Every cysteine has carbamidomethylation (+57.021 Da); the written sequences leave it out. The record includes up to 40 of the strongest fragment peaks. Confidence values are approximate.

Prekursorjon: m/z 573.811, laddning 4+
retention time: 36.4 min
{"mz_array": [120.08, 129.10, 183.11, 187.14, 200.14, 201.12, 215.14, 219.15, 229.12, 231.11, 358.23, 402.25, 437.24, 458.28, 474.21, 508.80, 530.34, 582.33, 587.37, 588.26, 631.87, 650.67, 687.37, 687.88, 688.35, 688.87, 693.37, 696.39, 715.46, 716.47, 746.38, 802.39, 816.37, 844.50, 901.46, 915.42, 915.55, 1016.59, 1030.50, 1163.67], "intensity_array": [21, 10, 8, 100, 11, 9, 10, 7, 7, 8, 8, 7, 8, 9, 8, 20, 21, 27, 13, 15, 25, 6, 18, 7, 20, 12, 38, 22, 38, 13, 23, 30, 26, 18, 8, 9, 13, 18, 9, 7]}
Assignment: TIGRMENVEVFTAEGKGRGLK (confidence 99%)
Chemical formula: C98H166N30O31S; Monoisotopic mass: 2291.2056 Da; Organism: Homo sapiens; Precursor neutral mass: 2291.215 Da; Residues the ladder does not order: T1-I2, G3-E6, G15-K16, G17-K21
Assignments: 120.08 -> imm F; 129.10 -> y1-H2O; 187.14 -> a2; 201.12 -> VE-CO internal; 215.14 -> b2; 229.12 -> VE internal; 358.23 -> y7++; 458.28 -> y9++; 474.21 -> GRME internal; 508.80 -> y10++; 530.34 -> y5; 582.33 -> y11++; 631.87 -> y12++; 688.35 -> b6; 693.37 -> y19+++; 696.39 -> y13++; 715.46 -> y7; 802.39 -> b7; 844.50 -> y8; 901.46 -> b8; 915.55 -> y9; 1016.59 -> y10; 1030.50 -> b9; 1163.67 -> y11

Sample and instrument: The sample was taken from Homo sapiens. Proteins were cut into peptides with trypsin. Fragmentation was carried out by HCD.